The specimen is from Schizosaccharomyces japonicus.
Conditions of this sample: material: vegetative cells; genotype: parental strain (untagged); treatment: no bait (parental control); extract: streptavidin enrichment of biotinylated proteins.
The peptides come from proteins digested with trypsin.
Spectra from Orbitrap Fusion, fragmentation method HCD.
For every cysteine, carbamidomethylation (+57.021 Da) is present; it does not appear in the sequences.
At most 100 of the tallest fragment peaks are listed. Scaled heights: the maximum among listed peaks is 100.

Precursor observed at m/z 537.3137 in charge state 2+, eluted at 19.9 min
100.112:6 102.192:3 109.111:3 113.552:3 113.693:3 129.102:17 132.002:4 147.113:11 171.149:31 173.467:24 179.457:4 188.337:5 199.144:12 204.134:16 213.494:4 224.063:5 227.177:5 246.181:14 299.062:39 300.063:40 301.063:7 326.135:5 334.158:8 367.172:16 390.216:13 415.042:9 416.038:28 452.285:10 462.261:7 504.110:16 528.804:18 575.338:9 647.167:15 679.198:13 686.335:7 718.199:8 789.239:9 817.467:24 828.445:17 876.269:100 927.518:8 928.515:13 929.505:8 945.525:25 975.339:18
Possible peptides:
- KQEIISEVK: almost certain
Mods: none; Molecular formula: C47H84N12O16; Calculated monoisotopic mass: 1072.6128 Da; Precursor error: +0.0 ppm; Intensity explained: 23%; Organism: Schizosaccharomyces japonicus; Neutral mass: 1072.613 Da; Residues whose order the peaks leave open: E3-I4, S6-E7
Peak labels:
y1-18: 129.102
y1: 147.113
y2: 246.181
y4: 462.261
parent-17^2: 528.804
y5: 575.338
y7: 817.467
b7: 828.445
b8: 927.518
y8: 945.525